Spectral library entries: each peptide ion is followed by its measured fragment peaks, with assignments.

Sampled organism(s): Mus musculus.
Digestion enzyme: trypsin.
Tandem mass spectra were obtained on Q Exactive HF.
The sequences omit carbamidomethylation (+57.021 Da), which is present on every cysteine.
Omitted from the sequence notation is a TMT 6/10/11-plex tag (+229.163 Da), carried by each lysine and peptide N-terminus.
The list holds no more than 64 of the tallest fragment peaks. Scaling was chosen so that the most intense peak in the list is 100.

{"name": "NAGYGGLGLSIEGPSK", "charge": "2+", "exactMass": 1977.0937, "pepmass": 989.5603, "peakList": [[110.072, 2.41], [173.150, 6.03], [176.160, 6.26], [186.153, 5.16], [188.160, 8.61], [201.123, 2.26, "int(LS)"], [229.167, 3.42], [230.170, 100.00, "whole tag"], [247.197, 2.39], [313.243, 2.30], [315.260, 7.51], [316.218, 8.89, "a1"], [343.254, 10.89], [344.213, 33.59, "b1"], [376.276, 27.32, "y1"], [387.256, 13.78, "a2"], [414.292, 8.42], [415.251, 17.94, "b2"], [460.255, 3.16], [463.308, 2.85, "y2"], [472.272, 25.49, "b3"], [505.319, 3.07], [514.356, 2.71], [542.351, 6.61, "y3-H2O"], [560.361, 22.03, "y3"], [607.341, 17.44, "a4"], [616.383, 3.00], [617.383, 50.20, "y4"], [619.361, 5.10], [635.336, 14.90, "b4"], [671.394, 6.21], [692.358, 10.79, "b5"], [721.385, 3.09, "a6"], [728.416, 7.54, "y5-H2O"], [746.426, 19.68, "y5"], [748.403, 3.21], [749.379, 23.61, "b6"], [758.429, 6.88], [834.469, 11.02, "a7"], [859.511, 6.93, "y6"], [861.491, 6.07], [862.463, 12.96, "b7"], [871.511, 2.29], [919.485, 20.72, "b8"], [946.543, 11.68, "y7"], [976.519, 2.84], [981.046, 3.56, "precursor-NH3²⁺"], [1004.576, 5.80, "a9"], [1032.570, 9.69, "b9"], [1091.611, 2.98, "a10"], [1101.590, 5.41, "b10-H2O"], [1107.557, 2.36], [1116.648, 8.12, "y9"], [1117.558, 5.44], [1118.578, 3.09], [1119.602, 12.71, "b10"], [1214.677, 2.89, "b11-H2O"], [1232.688, 3.08, "b11"], [1286.750, 2.32, "y11"], [1343.772, 4.14, "y12"], [1361.730, 6.02, "b12"], [1418.751, 2.25, "b13"], [1820.973, 4.21], [1822.970, 2.70]]}
Reliability: firm